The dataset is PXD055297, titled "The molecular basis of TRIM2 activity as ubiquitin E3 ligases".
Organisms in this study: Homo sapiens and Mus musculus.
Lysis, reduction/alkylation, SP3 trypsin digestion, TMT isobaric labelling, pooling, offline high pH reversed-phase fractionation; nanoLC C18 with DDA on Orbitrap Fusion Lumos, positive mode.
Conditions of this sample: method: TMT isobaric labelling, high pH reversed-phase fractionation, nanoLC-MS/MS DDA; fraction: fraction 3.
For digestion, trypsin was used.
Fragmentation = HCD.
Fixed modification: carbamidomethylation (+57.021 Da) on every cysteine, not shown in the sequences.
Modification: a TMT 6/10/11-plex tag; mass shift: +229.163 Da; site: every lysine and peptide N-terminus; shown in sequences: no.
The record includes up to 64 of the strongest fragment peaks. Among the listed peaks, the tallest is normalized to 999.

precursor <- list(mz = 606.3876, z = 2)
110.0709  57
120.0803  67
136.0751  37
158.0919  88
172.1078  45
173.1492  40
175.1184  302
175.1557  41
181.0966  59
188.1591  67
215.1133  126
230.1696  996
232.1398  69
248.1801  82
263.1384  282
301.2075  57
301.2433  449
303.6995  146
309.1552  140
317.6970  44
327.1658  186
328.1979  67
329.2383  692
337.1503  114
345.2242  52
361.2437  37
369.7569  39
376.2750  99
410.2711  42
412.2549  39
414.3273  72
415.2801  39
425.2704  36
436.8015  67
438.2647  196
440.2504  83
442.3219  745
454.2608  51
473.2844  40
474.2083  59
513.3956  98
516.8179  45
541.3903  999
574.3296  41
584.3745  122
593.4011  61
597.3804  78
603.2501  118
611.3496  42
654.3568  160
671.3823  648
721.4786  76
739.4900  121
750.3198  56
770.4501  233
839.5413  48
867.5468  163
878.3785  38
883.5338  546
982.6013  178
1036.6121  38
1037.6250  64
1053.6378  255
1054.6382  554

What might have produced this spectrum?
  VLVPTQIGR (99%)

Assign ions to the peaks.
b(3) (541.3903) | tag ion (230.1696) | b(2) (442.3219) | b(1) (329.2383) | y(6) (671.3823) | y(8) (883.5338) | a(1) (301.2433) | y(1) (175.1184) | y(7) (770.4501) | internal PTQ (327.1658) | b(6) (867.5468) | y(6)-NH3 (654.3568) | internal PTQ-H2O (309.1552) | y(2)-NH3 (215.1133) | b(5) (739.4900) | a(3) (513.3956) | y(1)-NH3 (158.0919) | internal PTQI (440.2504) | precursor-H2O^2+ (597.3804) | b(5)-H2O (721.4786) | a(2) (414.3273) | y(2) (232.1398) | y(3)-NH3 (328.1979) | y(3) (345.2242) | y(5) (574.3296) | y(4) (473.2844)

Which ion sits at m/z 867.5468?
The signal at m/z 867.5468 is annotated b(6): the first 6 residues (VLVPTQ), charge 1+.

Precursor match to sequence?
That is an error of +0.5 ppm, since the calculated m/z is 606.3873.

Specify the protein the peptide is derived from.
RIKEN cDNA 2410002F23 gene (2410002F23Rik, Q3TE80, Mus musculus), residues 5 to 13.

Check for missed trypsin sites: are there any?
Zero missed sites.